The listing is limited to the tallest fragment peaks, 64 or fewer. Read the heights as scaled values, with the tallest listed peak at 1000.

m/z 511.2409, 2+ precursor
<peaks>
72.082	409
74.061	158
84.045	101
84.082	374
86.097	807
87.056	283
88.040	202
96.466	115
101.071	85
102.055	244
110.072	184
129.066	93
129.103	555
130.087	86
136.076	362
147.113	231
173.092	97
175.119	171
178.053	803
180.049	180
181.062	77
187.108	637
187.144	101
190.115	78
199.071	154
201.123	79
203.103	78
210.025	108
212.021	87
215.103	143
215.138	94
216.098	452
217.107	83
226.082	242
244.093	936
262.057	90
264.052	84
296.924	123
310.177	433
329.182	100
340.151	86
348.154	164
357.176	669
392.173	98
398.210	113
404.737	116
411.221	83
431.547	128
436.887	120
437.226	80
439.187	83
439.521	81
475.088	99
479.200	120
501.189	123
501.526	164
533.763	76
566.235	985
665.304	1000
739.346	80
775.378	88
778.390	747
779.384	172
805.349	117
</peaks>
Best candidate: NELVSSGC(+57.02)R 99%
Mods: carbamidomethylation on C8; Calculated mass: 1020.4658 Da; Error: +1.4 ppm; Matched intensity: 53%; Bond coverage: 6 of 8; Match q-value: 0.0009; Protein match: protein O-GlcNAc transferase (WBGene00305189, A0A8R1Z711); Location: 686-694
Annotated peaks:
mz,ion
665.304,y6
566.235,y5
244.093,b2
86.097,immonium L/I
778.390,y7
357.176,b3
187.108,internal VS
216.098,a2
72.082,immonium V
87.056,a1
102.055,immonium E
226.082,b2-H2O
175.119,y1
479.200,y4
84.045,immonium E-H2O
329.182,a3
392.173,y3
340.151,b3-NH3

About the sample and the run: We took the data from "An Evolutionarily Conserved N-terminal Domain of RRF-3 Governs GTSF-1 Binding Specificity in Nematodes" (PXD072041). Organisms in this study: Caenorhabditis briggsae and Pristionchus pacificus. The protein sample was treated with trypsin for digestion. For these measurements the instrument was Q Exactive Plus and fragmentation was done by HCD.